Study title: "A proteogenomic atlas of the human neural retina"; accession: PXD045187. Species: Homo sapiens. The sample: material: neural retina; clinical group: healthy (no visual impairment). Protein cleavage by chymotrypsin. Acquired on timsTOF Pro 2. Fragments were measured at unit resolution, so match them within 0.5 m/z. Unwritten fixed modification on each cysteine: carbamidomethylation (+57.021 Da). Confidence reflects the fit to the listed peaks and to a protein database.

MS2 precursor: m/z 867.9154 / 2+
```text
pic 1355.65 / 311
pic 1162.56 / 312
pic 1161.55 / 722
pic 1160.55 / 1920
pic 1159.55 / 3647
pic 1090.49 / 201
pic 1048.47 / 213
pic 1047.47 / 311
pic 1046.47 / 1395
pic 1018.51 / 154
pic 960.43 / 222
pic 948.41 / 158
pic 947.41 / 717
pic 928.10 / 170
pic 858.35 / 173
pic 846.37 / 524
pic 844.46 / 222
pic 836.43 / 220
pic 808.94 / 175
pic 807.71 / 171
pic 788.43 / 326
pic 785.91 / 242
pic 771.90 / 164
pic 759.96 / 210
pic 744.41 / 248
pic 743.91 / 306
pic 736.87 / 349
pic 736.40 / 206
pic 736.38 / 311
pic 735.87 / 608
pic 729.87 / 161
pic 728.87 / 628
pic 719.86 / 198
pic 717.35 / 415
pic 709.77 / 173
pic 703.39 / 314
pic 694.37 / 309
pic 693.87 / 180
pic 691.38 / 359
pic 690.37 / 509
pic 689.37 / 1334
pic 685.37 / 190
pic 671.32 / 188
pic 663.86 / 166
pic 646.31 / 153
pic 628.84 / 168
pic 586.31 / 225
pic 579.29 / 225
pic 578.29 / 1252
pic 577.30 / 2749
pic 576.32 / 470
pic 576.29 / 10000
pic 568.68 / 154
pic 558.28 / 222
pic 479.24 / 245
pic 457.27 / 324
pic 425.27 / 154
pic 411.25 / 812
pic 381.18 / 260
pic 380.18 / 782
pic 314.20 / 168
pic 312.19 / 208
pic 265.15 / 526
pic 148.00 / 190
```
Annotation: {"y2": 265.15, "y3": 380.18, "y3+i": 381.18, "b5": 457.27, "y4": 479.24, "y5": 576.29, "b6": 586.31, "y6": 689.37, "y6+i": 690.37, "b7": 717.35, "b14(2+)": 735.87, "y7": 788.43, "b8": 846.37, "b9": 947.41, "b9+i": 948.41, "b10": 1046.47, "b10+i": 1047.47, "b11": 1159.55, "b11+i": 1160.55, "b13": 1355.65}
Likeliest peptide: AKGAEEMETVIPVDVM(+15.99)
Reliability: confident
Modifications: oxidation on M16 | Calculated monoisotopic mass: 1733.8216 Da | Precursor error: -3.1 ppm | Intensity explained: 62% | Bonds covered: 10 of 15 | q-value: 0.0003 | Protein's organism: Homo sapiens | Residues whose order the peaks leave open: A1-E5, V15-M16